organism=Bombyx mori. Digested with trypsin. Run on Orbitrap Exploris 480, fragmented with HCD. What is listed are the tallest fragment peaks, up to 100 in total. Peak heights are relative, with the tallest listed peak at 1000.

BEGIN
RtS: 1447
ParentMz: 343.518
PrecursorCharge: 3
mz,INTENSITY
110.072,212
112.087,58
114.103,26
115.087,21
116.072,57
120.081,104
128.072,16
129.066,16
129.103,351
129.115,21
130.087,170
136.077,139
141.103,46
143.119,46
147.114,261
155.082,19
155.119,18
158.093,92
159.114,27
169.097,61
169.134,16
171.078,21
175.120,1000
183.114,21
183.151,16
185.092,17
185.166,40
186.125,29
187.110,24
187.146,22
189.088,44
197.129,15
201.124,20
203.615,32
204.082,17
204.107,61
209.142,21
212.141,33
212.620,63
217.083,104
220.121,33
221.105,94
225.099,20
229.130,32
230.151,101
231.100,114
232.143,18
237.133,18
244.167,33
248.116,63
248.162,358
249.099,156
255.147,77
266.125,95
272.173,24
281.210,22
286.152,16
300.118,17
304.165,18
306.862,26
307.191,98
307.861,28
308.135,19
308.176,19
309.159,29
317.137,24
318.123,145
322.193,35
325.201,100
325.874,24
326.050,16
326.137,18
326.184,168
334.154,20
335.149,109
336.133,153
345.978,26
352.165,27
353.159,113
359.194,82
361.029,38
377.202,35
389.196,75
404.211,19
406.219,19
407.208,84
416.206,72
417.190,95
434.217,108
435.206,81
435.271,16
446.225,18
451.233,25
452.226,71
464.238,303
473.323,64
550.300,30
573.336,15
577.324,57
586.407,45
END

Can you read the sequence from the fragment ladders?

Precursor (3+) at m/z 343.518: neutral mass 1027.532 Da.

y series, reading in from the C-terminus, initial value water plus a proton (19.018):
y1 147.114: +128.096 = K
y2 248.162: +101.048 = T
y3 377.202: +129.040 = E
y4 464.238: +87.036 = S
y5 577.324: +113.086 = L/I
Remaining mass between the last y ion and MH+: 451.22 = a gap, not read here

b series | from N-terminus | start H+ (1.007):
b2 266.125: +265.118 = tentatively H + Q, order unknown
b3 353.159: +87.034 = S
b4 452.226: +99.067 = V

The steps fix <gap 265.118>SVLSETK, where a mass stands for residues that they leave open. Mass does not tell L from I, so L stands for either.

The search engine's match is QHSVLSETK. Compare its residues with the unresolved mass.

QH accounts for the 265.118 gap (calc. 265.117).
Whole peptide: calculated 1027.530 Da, measured 1027.532.

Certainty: 0.99
Assigned peaks:
147.114 → y1 +K
248.162 → y2 +T
377.202 → y3 +E
464.238 → y4 +S
577.324 → y5 +L
255.147 → y7³⁺ +SV
266.125 → b2 +QH
353.159 → b3 +S
452.226 → b4 +V
129.103 → y1-H2O
130.087 → y1-NH3
230.151 → y2-H2O
116.072 → y2-NH3²⁺
359.194 → y3-H2O
446.225 → y4-H2O
248.116 → b2-H2O
249.099 → b2-NH3
335.149 → b3-H2O
336.133 → b3-NH3
434.217 → b4-H2O
435.206 → b4-NH3
110.072 → imm. H